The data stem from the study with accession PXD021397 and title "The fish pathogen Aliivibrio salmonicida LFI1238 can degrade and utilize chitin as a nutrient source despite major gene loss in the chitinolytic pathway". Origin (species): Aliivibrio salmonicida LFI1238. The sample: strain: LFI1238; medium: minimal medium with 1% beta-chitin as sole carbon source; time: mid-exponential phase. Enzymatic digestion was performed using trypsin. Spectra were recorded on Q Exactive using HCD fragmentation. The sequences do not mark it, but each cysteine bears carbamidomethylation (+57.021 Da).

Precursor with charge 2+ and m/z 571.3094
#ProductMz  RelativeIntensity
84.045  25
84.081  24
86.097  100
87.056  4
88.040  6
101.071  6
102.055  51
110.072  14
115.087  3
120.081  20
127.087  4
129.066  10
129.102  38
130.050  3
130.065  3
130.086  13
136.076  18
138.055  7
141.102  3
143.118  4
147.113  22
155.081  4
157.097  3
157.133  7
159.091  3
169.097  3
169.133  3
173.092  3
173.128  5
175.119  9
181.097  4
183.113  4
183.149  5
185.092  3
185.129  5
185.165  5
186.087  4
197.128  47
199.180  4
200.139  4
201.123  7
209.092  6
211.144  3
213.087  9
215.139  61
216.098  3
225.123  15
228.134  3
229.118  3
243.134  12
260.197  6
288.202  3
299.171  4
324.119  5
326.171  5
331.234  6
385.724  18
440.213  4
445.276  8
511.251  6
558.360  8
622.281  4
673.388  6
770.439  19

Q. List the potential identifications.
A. EIEPDLNALK
Reliability: near certain, 99%

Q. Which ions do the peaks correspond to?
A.
84.045 Imm-E-H2O
84.081 Imm-K-NH3
86.097 Imm-L/I
87.056 Imm-N
88.040 Imm-D
102.055 a1
129.102 y1-H2O
130.086 y1-NH3
147.113 y1
157.133 internal AL-CO
185.092 internal PD-CO
185.129 internal AL
186.087 internal NA
200.139 internal LN-CO
201.123 internal DL-CO
213.087 internal PD
215.139 a2
225.123 b2-H2O
228.134 internal LN
229.118 internal DL
243.134 b2
260.197 y2
299.171 internal LNA
326.171 internal PDL
331.234 y3
385.724 y7(2+)
440.213 internal PDLN
445.276 y4
511.251 internal PDLNA
558.360 y5
673.388 y6
770.439 y7

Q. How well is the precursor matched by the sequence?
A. With a calculated m/z of 571.3086, the error comes to +1.4 ppm.

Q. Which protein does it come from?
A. Outer membrane assembly protein (VSAL_I2229, B6EIY8), residues 423 to 432.

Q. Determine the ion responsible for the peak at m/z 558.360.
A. m/z 558.360 is assigned as y5, that is, the last 5 residues (LNALK), charge 1+.

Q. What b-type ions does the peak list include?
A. b2.